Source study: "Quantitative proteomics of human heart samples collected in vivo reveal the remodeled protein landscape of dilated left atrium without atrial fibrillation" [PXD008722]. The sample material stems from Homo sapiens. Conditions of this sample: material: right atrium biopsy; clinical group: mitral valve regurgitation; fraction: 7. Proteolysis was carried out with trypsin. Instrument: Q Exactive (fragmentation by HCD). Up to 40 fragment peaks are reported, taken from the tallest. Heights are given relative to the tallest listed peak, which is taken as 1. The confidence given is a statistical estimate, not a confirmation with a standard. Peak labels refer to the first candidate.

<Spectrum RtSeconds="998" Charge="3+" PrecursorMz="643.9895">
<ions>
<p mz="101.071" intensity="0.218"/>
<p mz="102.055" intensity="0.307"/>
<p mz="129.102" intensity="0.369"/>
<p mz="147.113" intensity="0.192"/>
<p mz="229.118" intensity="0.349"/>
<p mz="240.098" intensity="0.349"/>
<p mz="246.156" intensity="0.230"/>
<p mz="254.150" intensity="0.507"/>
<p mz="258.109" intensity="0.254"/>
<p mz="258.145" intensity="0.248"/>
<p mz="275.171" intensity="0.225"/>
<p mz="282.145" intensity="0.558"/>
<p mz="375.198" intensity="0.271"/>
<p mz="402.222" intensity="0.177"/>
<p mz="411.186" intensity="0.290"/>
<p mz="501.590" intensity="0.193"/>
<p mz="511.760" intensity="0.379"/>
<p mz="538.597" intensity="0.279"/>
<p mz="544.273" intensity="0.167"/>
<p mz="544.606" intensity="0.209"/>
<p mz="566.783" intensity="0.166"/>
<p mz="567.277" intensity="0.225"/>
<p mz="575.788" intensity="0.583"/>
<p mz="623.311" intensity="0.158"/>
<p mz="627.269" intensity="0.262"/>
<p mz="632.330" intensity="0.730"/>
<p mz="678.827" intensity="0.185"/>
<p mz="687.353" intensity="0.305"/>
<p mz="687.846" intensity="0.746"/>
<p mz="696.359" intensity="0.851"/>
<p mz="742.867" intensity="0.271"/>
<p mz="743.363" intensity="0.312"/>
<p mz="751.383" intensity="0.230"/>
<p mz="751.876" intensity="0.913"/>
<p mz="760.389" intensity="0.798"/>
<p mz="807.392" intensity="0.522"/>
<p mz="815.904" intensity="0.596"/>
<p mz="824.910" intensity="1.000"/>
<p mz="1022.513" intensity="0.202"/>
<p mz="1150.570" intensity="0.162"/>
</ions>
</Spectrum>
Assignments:
mz,ion
101.071,Imm-Q
102.055,Imm-E
129.102,y1-H2O
147.113,y1
229.118,internal VE
240.098,internal EQ-H2O
254.150,a3
258.109,internal EQ
258.145,y2-NH3
275.171,y2
282.145,b3
411.186,b4
511.760,y8^2
567.277,y9-NH3^2
575.788,y9^2
632.330,y10^2
687.353,y11-H2O^2
687.846,y11-NH3^2
696.359,y11^2
751.383,y12-H2O^2
751.876,y12-NH3^2
760.389,y12^2
815.904,y13-H2O^2
824.910,y13^2
1022.513,y8
1150.570,y9
Matches:
* (-17.03)-QAVEQQIQSHRETHQK (99%)
Monoisotopic mass: 1928.9453 Da
Bonds covered: 8 of 15
Protein: Kinesin-1 heavy chain (KIF5B, P33176)
Stretches of unproven order: Q1-V3, S9-H14